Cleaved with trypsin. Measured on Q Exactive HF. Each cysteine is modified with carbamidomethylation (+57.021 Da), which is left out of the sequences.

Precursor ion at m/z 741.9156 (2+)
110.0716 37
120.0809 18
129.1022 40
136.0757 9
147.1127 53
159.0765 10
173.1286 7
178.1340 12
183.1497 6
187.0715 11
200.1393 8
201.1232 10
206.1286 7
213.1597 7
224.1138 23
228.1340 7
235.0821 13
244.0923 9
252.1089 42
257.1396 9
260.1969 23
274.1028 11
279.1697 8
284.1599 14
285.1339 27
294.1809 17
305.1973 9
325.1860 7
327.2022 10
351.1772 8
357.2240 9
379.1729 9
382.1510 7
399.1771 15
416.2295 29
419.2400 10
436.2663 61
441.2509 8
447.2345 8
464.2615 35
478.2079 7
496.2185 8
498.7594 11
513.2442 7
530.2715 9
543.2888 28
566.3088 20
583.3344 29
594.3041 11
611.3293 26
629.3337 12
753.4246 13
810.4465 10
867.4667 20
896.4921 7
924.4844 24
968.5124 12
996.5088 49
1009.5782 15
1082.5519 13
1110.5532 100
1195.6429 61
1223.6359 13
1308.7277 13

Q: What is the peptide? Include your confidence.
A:
1. ADSLRPINENIIK (high)

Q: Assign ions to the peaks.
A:
- y1-H2O, 129.10
- y1, 147.11
- a2, 159.08
- b2, 187.07
- y2, 260.20
- b3, 274.10
- internal PIN, 325.19
- internal SLR, 357.22
- b9++, 498.76
- b5, 543.29
- b7, 753.42
- b8, 867.47
- a9, 968.51
- b9, 996.51
- a10, 1082.55
- b10, 1110.55
- a11, 1195.64
- b11, 1223.64

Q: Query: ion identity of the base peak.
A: The m/z 1110.5532 peak is b10, meaning the first 10 residues (ADSLRPINEN), charge 1+.

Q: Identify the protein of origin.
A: Adenylyl cyclase-associated protein (SRV2, P17555), residues 138 to 150.